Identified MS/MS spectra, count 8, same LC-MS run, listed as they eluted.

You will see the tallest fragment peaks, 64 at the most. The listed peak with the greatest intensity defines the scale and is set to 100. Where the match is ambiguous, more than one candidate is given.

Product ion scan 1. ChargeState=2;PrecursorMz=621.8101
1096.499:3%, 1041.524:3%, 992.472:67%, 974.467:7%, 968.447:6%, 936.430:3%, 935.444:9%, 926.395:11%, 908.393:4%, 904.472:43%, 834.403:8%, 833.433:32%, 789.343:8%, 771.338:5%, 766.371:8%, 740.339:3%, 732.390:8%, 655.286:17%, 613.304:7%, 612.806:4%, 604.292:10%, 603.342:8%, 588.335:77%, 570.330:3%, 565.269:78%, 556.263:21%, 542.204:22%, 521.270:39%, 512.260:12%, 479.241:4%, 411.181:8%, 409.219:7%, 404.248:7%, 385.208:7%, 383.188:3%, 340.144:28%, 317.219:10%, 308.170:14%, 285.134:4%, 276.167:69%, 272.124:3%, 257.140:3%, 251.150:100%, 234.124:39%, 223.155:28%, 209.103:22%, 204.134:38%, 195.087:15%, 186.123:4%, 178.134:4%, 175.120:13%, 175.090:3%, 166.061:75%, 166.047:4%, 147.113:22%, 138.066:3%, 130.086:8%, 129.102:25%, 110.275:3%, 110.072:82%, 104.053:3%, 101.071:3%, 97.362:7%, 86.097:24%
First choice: IHGTMDPSSIGK, very strong, 99%
Error: -1.4 ppm
Organism: Paracoccus denitrificans
Precursor neutral mass: 1241.606 Da
Peak annotations:
1096.499:3% b11, 1041.524:3% ?, 992.472:67% y10, 974.467:7% y10-H2O, 968.447:6% ?, 936.430:3% ?, 935.444:9% y9, 926.395:11% b9, 908.393:4% b9-H2O, 904.472:43% ?, 834.403:8% y8, 833.433:32% ?, 789.343:8% ?, 771.338:5% ?, 766.371:8% ?, 740.339:3% ?, 732.390:8% ?, 655.286:17% b6, 613.304:7% p-NH3^2+, 612.806:4% p-H2O^2+, 604.292:10% ?, 603.342:8% ?, 588.335:77% y6, 570.330:3% y6-H2O, 565.269:78% y11^2+, 556.263:21% y11-H2O^2+, 542.204:22% ?, 521.270:39% ?, 512.260:12% ?, 479.241:4% ?, 411.181:8% b8-H2O^2+, 409.219:7% b4, 404.248:7% y4, 385.208:7% int(PSSI), 383.188:3% ?, 340.144:28% ?, 317.219:10% y3, 308.170:14% b3, 285.134:4% ?, 276.167:69% ?, 272.124:3% int(PSS), 257.140:3% ?, 251.150:100% b2, 234.124:39% ?, 223.155:28% a2, 209.103:22% ?, 204.134:38% y2, 195.087:15% int(HG), 186.123:4% y2-H2O, 178.134:4% ?, 175.120:13% ?, 175.090:3% ?, 166.061:75% ?, 166.047:4% ?, 147.113:22% y1, 138.066:3% ?, 130.086:8% y1-NH3, 129.102:25% y1-H2O, 110.275:3% ?, 110.072:82% imm(H), 104.053:3% imm(M), 101.071:3% ?, 97.362:7% ?, 86.097:24% imm(L/I)
Likely co-fragmented peptide: MAHATEVLDTR [z=2] - y1 175.120, y2 276.167, b3 340.144, y5 603.342, y6 732.390, b7 740.339, y7 833.433, y8 904.472, b9 968.447

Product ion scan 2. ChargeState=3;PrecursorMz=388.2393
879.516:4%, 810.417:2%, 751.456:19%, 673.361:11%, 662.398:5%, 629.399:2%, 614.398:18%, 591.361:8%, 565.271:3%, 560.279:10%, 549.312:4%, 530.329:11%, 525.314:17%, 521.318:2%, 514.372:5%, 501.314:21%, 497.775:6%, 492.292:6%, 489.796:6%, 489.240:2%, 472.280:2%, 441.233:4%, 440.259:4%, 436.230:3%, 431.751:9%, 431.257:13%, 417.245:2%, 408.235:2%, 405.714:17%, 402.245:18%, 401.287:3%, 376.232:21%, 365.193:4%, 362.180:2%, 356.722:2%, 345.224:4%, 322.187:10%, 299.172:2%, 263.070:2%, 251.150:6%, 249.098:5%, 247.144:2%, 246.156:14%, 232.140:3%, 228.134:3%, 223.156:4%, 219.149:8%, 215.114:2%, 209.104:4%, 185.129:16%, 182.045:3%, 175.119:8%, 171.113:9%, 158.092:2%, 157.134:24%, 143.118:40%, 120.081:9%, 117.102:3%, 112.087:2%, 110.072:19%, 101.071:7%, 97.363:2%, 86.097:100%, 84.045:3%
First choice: LAVQHLVGLGR, very strong, 99%
Error: -1.9 ppm
Organism: Paracoccus denitrificans
Precursor neutral mass: 1161.696 Da
Peak annotations:
879.516:4% y8, 810.417:2% ?, 751.456:19% y7, 673.361:11% ?, 662.398:5% b6, 629.399:2% ?, 614.398:18% y6, 591.361:8% ?, 565.271:3% ?, 560.279:10% ?, 549.312:4% b5, 530.329:11% ?, 525.314:17% y10^2+, 521.318:2% a5, 514.372:5% ?, 501.314:21% y5, 497.775:6% ?, 492.292:6% ?, 489.796:6% y9^2+, 489.240:2% ?, 472.280:2% ?, 441.233:4% ?, 440.259:4% y8^2+, 436.230:3% int(AVQH), 431.751:9% y8-NH3^2+, 431.257:13% ?, 417.245:2% ?, 408.235:2% ?, 405.714:17% ?, 402.245:18% y4, 401.287:3% ?, 376.232:21% y7^2+, 365.193:4% int(VQH), 362.180:2% ?, 356.722:2% ?, 345.224:4% y3, 322.187:10% ?, 299.172:2% int(AVQ), 263.070:2% ?, 251.150:6% int(HL), 249.098:5% ?, 247.144:2% ?, 246.156:14% ?, 232.140:3% y2, 228.134:3% int(VQ), 223.156:4% int(HL-CO), 219.149:8% ?, 215.114:2% y2-NH3, 209.104:4% ?, 185.129:16% b2, 182.045:3% ?, 175.119:8% y1, 171.113:9% ?, 158.092:2% y1-NH3, 157.134:24% a2, 143.118:40% ?, 120.081:9% ?, 117.102:3% ?, 112.087:2% imm(R-NH3), 110.072:19% imm(H), 101.071:7% imm(Q), 97.363:2% ?, 86.097:100% imm(L/I), 84.045:3% imm(Q-NH3)
Likely co-fragmented peptide: GILAHLAQDAR [z=3] - b2 171.113, y2 246.156, y4 489.240, b5 492.292, y5 560.279, y6 673.361, y7 810.417

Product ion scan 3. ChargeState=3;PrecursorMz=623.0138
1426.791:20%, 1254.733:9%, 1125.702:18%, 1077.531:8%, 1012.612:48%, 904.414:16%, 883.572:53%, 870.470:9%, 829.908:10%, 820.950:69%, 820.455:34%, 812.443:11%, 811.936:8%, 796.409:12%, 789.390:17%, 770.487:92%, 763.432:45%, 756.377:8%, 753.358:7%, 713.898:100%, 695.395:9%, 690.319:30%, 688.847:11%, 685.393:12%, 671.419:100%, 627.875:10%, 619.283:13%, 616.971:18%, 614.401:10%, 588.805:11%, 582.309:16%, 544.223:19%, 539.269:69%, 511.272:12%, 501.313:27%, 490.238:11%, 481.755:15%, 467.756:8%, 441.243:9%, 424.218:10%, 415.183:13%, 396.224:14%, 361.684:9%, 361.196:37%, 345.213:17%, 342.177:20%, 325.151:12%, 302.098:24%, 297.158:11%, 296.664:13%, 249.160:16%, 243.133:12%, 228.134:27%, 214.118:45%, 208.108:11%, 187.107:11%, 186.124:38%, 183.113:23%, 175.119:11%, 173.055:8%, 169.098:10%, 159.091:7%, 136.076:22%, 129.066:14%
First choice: GAVNVGDELEIVGIRPTK, very strong, 99%
Error: -0.8 ppm
Organism: Paracoccus denitrificans
Precursor neutral mass: 1866.020 Da
Peak annotations:
1426.791:20% y13, 1254.733:9% y11, 1125.702:18% y10, 1077.531:8% ?, 1012.612:48% y9, 904.414:16% ?, 883.572:53% y8, 870.470:9% ?, 829.908:10% ?, 820.950:69% ?, 820.455:34% y15^2+, 812.443:11% y15-NH3^2+ 13C, 811.936:8% y15-NH3^2+, 796.409:12% ?, 789.390:17% ?, 770.487:92% y7, 763.432:45% y14^2+, 756.377:8% ?, 753.358:7% ?, 713.898:100% y13^2+, 695.395:9% ?, 690.319:30% ?, 688.847:11% ?, 685.393:12% y12^2+, 671.419:100% y6, 627.875:10% y11^2+, 619.283:13% ?, 616.971:18% ?, 614.401:10% y5, 588.805:11% ?, 582.309:16% ?, 544.223:19% ?, 539.269:69% ?, 511.272:12% ?, 501.313:27% y4, 490.238:11% ?, 481.755:15% ?, 467.756:8% ?, 441.243:9% b5, 424.218:10% b5-NH3, 415.183:13% int(GDEL), 396.224:14% ?, 361.684:9% ?, 361.196:37% ?, 345.213:17% y3, 342.177:20% b4, 325.151:12% b4-NH3, 302.098:24% int(GDE), 297.158:11% ?, 296.664:13% ?, 249.160:16% ?, 243.133:12% int(EL), 228.134:27% b3, 214.118:45% int(VN), 208.108:11% ?, 187.107:11% ?, 186.124:38% int(VN-CO), 183.113:23% ?, 175.119:11% ?, 173.055:8% int(GD), 169.098:10% ?, 159.091:7% ?, 136.076:22% ?, 129.066:14% b2

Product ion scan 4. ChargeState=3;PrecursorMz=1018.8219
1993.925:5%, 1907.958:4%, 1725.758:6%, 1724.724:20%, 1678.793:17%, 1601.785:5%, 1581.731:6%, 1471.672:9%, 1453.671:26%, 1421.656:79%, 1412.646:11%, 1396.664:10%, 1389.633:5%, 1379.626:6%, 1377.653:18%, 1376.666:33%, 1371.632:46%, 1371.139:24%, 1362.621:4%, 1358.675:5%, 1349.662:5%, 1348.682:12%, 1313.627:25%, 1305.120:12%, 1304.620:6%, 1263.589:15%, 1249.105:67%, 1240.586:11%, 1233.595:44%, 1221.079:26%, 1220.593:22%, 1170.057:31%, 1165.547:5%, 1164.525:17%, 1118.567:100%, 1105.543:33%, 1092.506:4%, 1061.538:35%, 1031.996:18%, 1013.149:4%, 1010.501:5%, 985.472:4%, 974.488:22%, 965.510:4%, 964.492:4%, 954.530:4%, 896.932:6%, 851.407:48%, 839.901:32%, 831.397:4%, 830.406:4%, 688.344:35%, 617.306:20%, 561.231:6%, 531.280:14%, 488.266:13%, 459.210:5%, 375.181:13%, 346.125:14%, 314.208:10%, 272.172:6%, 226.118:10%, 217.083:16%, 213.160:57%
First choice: LVTDEGTEFDRLPQGYDGPIYAEICPR, strong, 90%
Organism: Paracoccus denitrificans
Precursor neutral mass: 3053.444 Da
Peak annotations:
1993.925:5% b18, 1907.958:4% ?, 1725.758:6% ?, 1724.724:20% ?, 1678.793:17% y15, 1601.785:5% b14, 1581.731:6% y14, 1471.672:9% ?, 1453.671:26% y13, 1421.656:79% y25^2+, 1412.646:11% y25-H2O^2+, 1396.664:10% y12, 1389.633:5% ?, 1379.626:6% y12-NH3, 1377.653:18% ?, 1376.666:33% b12, 1371.632:46% y24^2+ 13C, 1371.139:24% y24^2+, 1362.621:4% y24-NH3^2+, 1358.675:5% b12-H2O, 1349.662:5% ?, 1348.682:12% a12, 1313.627:25% y23^2+, 1305.120:12% y23-NH3^2+, 1304.620:6% y23-H2O^2+, 1263.589:15% b11, 1249.105:67% y22^2+, 1240.586:11% y22-NH3^2+, 1233.595:44% y11, 1221.079:26% ?, 1220.593:22% y21^2+, 1170.057:31% y20^2+, 1165.547:5% ?, 1164.525:17% ?, 1118.567:100% y10, 1105.543:33% y19^2+, 1092.506:4% ?, 1061.538:35% y9, 1031.996:18% y18^2+, 1013.149:4% p-NH3^3+, 1010.501:5% ?, 985.472:4% ?, 974.488:22% y17^2+, 965.510:4% ?, 964.492:4% y8, 954.530:4% ?, 896.932:6% ?, 851.407:48% y7, 839.901:32% y15^2+, 831.397:4% y15-NH3^2+, 830.406:4% ?, 688.344:35% y6, 617.306:20% y5, 561.231:6% int(PQGYD), 531.280:14% y9^2+, 488.266:13% y4, 459.210:5% ?, 375.181:13% y3, 346.125:14% int(TDE), 314.208:10% b3, 272.172:6% y2, 226.118:10% int(PQ), 217.083:16% int(TD), 213.160:57% b2

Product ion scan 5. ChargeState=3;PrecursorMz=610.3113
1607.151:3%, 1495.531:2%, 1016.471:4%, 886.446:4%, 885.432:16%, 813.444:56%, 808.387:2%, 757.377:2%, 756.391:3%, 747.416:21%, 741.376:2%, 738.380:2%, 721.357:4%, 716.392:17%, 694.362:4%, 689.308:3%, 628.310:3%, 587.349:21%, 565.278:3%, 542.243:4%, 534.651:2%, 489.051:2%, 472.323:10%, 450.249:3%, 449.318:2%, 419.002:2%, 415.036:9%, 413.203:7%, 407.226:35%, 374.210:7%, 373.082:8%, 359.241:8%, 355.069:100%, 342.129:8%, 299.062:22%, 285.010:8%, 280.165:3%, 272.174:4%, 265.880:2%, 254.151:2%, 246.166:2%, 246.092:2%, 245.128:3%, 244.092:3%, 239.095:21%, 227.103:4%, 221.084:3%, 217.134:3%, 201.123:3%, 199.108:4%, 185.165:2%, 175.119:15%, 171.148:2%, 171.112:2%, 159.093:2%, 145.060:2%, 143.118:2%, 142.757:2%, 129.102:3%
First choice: FPVPSLDEMPEDIALR, very strong, 99%
Error: +2.4 ppm
Organism: Paracoccus denitrificans
Precursor neutral mass: 1827.912 Da
Peak annotations:
1607.151:3% ?, 1495.531:2% ?, 1016.471:4% b9, 886.446:4% ?, 885.432:16% b8, 813.444:56% y7, 808.387:2% ?, 757.377:2% ?, 756.391:3% b7, 747.416:21% ?, 741.376:2% ?, 738.380:2% b7-H2O, 721.357:4% ?, 716.392:17% y6, 694.362:4% ?, 689.308:3% ?, 628.310:3% ?, 587.349:21% y5, 565.278:3% ?, 542.243:4% int(PSLDE), 534.651:2% ?, 489.051:2% ?, 472.323:10% y4, 450.249:3% ?, 449.318:2% ?, 419.002:2% ?, 415.036:9% ?, 413.203:7% int(PSLD), 407.226:35% y7^2+, 374.210:7% ?, 373.082:8% ?, 359.241:8% y3, 355.069:100% ?, 342.129:8% int(PED), 299.062:22% ?, 285.010:8% ?, 280.165:3% ?, 272.174:4% ?, 265.880:2% ?, 254.151:2% ?, 246.166:2% ?, 246.092:2% ?, 245.128:3% b2, 244.092:3% ?, 239.095:21% ?, 227.103:4% ?, 221.084:3% ?, 217.134:3% a2, 201.123:3% ?, 199.108:4% ?, 185.165:2% ?, 175.119:15% y1, 171.148:2% ?, 171.112:2% ?, 159.093:2% ?, 145.060:2% ?, 143.118:2% ?, 142.757:2% ?, 129.102:3% ?

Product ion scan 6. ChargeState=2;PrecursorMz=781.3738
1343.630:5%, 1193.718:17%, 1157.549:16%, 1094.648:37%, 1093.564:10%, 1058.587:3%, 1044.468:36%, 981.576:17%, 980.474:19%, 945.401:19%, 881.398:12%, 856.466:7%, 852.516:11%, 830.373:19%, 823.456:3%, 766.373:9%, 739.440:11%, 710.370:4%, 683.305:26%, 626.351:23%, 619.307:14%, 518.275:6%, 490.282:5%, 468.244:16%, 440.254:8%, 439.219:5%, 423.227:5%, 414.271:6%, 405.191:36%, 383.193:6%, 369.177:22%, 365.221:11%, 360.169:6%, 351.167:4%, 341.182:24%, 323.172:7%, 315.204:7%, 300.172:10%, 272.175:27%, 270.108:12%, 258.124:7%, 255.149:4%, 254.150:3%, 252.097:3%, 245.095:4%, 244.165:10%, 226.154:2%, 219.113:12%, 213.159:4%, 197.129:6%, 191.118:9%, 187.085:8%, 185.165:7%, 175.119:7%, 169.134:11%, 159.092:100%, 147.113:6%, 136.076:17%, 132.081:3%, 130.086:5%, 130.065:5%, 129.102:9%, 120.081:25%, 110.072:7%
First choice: FAWIVDFPM(ox)YEK, very strong, 99%
Error: +0.5 ppm
Organism: Paracoccus denitrificans
Precursor neutral mass: 1560.733 Da
Peak annotations:
1343.630:5% y10, 1193.718:17% ?, 1157.549:16% y9, 1094.648:37% ?, 1093.564:10% ?, 1058.587:3% ?, 1044.468:36% y8, 981.576:17% ?, 980.474:19% y8-CH4SO, 945.401:19% y7, 881.398:12% y7-CH4SO, 856.466:7% ?, 852.516:11% ?, 830.373:19% y6, 823.456:3% ?, 766.373:9% y6-CH4SO, 739.440:11% ?, 710.370:4% ?, 683.305:26% y5, 626.351:23% ?, 619.307:14% y5-CH4SO, 518.275:6% b4, 490.282:5% a4, 468.244:16% ?, 440.254:8% ?, 439.219:5% y3, 423.227:5% ?, 414.271:6% ?, 405.191:36% b3, 383.193:6% ?, 369.177:22% ?, 365.221:11% ?, 360.169:6% ?, 351.167:4% ?, 341.182:24% ?, 323.172:7% ?, 315.204:7% ?, 300.172:10% int(WI), 272.175:27% int(WI-CO), 270.108:12% ?, 258.124:7% int(AW), 255.149:4% ?, 254.150:3% ?, 252.097:3% ?, 245.095:4% int(PM(ox)), 244.165:10% ?, 226.154:2% ?, 219.113:12% b2, 213.159:4% int(IV), 197.129:6% ?, 191.118:9% a2, 187.085:8% ?, 185.165:7% int(IV-CO), 175.119:7% ?, 169.134:11% ?, 159.092:100% imm(W), 147.113:6% y1, 136.076:17% imm(Y), 132.081:3% ?, 130.086:5% y1-NH3, 130.065:5% ?, 129.102:9% y1-H2O, 120.081:25% imm(F), 110.072:7% ?

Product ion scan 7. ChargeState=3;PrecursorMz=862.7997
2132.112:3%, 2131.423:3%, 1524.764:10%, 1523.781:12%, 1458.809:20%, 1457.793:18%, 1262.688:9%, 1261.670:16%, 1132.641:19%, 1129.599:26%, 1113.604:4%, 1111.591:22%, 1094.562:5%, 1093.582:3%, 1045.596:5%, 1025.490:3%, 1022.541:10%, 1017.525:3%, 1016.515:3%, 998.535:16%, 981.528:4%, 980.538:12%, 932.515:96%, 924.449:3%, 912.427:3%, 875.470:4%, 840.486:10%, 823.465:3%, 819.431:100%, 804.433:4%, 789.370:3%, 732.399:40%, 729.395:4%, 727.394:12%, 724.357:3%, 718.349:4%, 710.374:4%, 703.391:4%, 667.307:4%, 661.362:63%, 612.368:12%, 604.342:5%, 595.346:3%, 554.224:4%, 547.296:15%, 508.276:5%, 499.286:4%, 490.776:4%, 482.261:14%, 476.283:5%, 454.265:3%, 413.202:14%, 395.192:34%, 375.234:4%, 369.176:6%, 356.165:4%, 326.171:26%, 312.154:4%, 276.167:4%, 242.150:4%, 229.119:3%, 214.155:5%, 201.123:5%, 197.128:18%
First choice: QLSGLIDLGTMPVESIISAGQTVTR, very strong, 99%
Error: +1.5 ppm
Organism: Paracoccus denitrificans
Precursor neutral mass: 2585.377 Da
Peak annotations:
2132.112:3% ?, 2131.423:3% ?, 1524.764:10% b15-NH3, 1523.781:12% b15-H2O, 1458.809:20% y14 13C, 1457.793:18% y14, 1262.688:9% ?, 1261.670:16% y12, 1132.641:19% y11, 1129.599:26% b11, 1113.604:4% ?, 1111.591:22% b11-H2O, 1094.562:5% ?, 1093.582:3% ?, 1045.596:5% y10, 1025.490:3% ?, 1022.541:10% ?, 1017.525:3% ?, 1016.515:3% ?, 998.535:16% b10, 981.528:4% b10-NH3, 980.538:12% b10-H2O, 932.515:96% y9, 924.449:3% ?, 912.427:3% ?, 875.470:4% ?, 840.486:10% b8, 823.465:3% b8-NH3, 819.431:100% y8, 804.433:4% ?, 789.370:3% ?, 732.399:40% y7, 729.395:4% y14^2+, 727.394:12% b7, 724.357:3% ?, 718.349:4% ?, 710.374:4% b7-NH3, 703.391:4% ?, 667.307:4% ?, 661.362:63% y6, 612.368:12% b6, 604.342:5% y5, 595.346:3% b6-NH3, 554.224:4% ?, 547.296:15% ?, 508.276:5% ?, 499.286:4% b5, 490.776:4% ?, 482.261:14% b5-NH3, 476.283:5% y4, 454.265:3% ?, 413.202:14% int(PVES), 395.192:34% ?, 375.234:4% y3, 369.176:6% b4-NH3, 356.165:4% ?, 326.171:26% int(PVE), 312.154:4% b3-NH3, 276.167:4% y2, 242.150:4% b2, 229.119:3% int(ID), 214.155:5% a2, 201.123:5% int(LS), 197.128:18% int(PV)
Likely co-fragmented peptide: QMIESIFATGVPFAGR [z=2] - y5 547.296, y7 703.391, y8 804.433, y9 875.470, y10 1022.541

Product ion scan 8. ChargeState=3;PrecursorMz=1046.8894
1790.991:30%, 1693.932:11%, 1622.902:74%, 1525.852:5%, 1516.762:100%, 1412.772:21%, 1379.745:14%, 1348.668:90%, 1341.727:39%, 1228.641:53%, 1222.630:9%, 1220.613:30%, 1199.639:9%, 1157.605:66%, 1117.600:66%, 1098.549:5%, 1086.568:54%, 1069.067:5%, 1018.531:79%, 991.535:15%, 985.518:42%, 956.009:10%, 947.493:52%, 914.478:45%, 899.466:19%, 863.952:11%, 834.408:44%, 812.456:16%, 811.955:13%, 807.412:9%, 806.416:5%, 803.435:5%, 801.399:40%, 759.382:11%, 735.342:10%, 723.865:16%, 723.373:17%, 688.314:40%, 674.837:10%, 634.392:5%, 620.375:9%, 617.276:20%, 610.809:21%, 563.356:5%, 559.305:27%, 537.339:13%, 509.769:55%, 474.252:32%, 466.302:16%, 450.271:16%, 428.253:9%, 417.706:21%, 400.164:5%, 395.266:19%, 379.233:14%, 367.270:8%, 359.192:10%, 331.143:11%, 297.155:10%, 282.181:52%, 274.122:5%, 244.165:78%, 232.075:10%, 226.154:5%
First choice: HLGPDTNVIAVCQPAPLALAATALLAEEDPK, strong, 90%
Organism: Paracoccus denitrificans
Precursor neutral mass: 3137.646 Da
Peak annotations:
1790.991:30% y18, 1693.932:11% y17, 1622.902:74% y16, 1525.852:5% y15, 1516.762:100% b15, 1412.772:21% y14, 1379.745:14% ?, 1348.668:90% b13, 1341.727:39% y13, 1228.641:53% y12, 1222.630:9% ?, 1220.613:30% b12, 1199.639:9% ?, 1157.605:66% y11, 1117.600:66% b11, 1098.549:5% ?, 1086.568:54% y10, 1069.067:5% b22-NH3^2+, 1018.531:79% b10, 991.535:15% b20^2+, 985.518:42% y9, 956.009:10% b19^2+, 947.493:52% b9, 914.478:45% y8, 899.466:19% b18^2+, 863.952:11% b17^2+, 834.408:44% b8, 812.456:16% y16^2+ 13C, 811.955:13% y16^2+, 807.412:9% b16^2+, 806.416:5% a8, 803.435:5% y16-NH3^2+, 801.399:40% y7, 759.382:11% ?, 735.342:10% b7, 723.865:16% ?, 723.373:17% ?, 688.314:40% y6, 674.837:10% b13^2+, 634.392:5% ?, 620.375:9% ?, 617.276:20% y5, 610.809:21% b12^2+, 563.356:5% int(PAPLAL), 559.305:27% b11^2+, 537.339:13% int(PLALAA), 509.769:55% b10^2+, 474.252:32% b9^2+, 466.302:16% int(PLALA), 450.271:16% int(PAPLA), 428.253:9% int(TNVI), 417.706:21% b8^2+, 400.164:5% int(CQPA), 395.266:19% int(PLAL), 379.233:14% int(PAPL), 367.270:8% ?, 359.192:10% y3, 331.143:11% int(VCQ), 297.155:10% int(QPA), 282.181:52% int(APL), 274.122:5% int(AVC), 244.165:78% y2, 232.075:10% int(CQ), 226.154:5% y2-H2O

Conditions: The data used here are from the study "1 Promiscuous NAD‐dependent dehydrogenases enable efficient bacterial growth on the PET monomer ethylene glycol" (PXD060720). Derived from Paracoccus denitrificans SD1. The sample: material: cells. Proteins were proteolysed with trypsin. Instrument and fragmentation method: Orbitrap Exploris 480, HCD.